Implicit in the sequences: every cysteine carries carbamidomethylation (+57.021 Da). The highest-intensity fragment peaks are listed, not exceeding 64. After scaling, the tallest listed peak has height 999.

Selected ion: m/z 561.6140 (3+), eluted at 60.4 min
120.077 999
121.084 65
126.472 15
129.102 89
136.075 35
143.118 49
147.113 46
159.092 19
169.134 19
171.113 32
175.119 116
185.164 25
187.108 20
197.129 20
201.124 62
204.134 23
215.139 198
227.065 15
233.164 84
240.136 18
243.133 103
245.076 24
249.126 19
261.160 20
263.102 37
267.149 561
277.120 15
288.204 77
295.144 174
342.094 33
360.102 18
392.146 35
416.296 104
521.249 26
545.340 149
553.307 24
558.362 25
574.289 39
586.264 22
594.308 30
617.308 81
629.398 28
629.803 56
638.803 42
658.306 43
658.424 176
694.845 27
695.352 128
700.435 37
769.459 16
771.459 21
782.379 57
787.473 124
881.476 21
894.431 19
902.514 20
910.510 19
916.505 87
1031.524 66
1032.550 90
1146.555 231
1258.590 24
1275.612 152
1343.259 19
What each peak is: 175.119: y1 +R, 288.204: y2 +I, 416.296: y3 +K, 545.340: y4 +E, 658.424: y5 +L, 787.473: y6 +E, 916.505: y7 +E, 1031.524: y8 +D, 1146.555: y9 +D, 1275.612: y10 +E, 694.845: y11++ +L, 295.144: b2 +FF, 769.459: y6-H2O, 1258.590: y10-NH3, 629.803: y10-NH3++, 267.149: a2, 215.139: int(LE-CO), 227.065: int(ED-H2O), 233.164: int(FL-CO), 243.133: int(LE), 245.076: int(ED), 261.160: int(FL), 342.094: int(EDD-H2O), 360.102: int(EDD)
Candidates, best first:
1) FFLEDDEELEKIR (confidence 0.99)
Modifications: none
Molecular formula: C76H115N17O26
Precursor error: +0.2 ppm
Bonds covered: 11 of 12
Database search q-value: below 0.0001
Protein: Tryptophan--tRNA ligase, cytoplasmic (SMACR_06611, A0A8S8ZID7)
Protein positions: 364-376
Taxon: Sordaria macrospora
Measured neutral mass: 1681.820 Da
Residues the ladder does not order: none

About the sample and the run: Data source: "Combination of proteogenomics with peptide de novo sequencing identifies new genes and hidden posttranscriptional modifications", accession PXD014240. The sample originates from Sordaria macrospora. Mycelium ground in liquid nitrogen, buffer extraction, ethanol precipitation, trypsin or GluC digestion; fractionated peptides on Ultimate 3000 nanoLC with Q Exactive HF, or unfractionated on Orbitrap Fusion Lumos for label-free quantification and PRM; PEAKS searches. Conditions of this sample: strain: R19027 (wild type); genotype: wild type; genome: PRJNA391581; material: mycelium; time: 7 days; medium: BMM liquid medium; method: trypsin digestion, pH 8. Digestion protease: trypsin.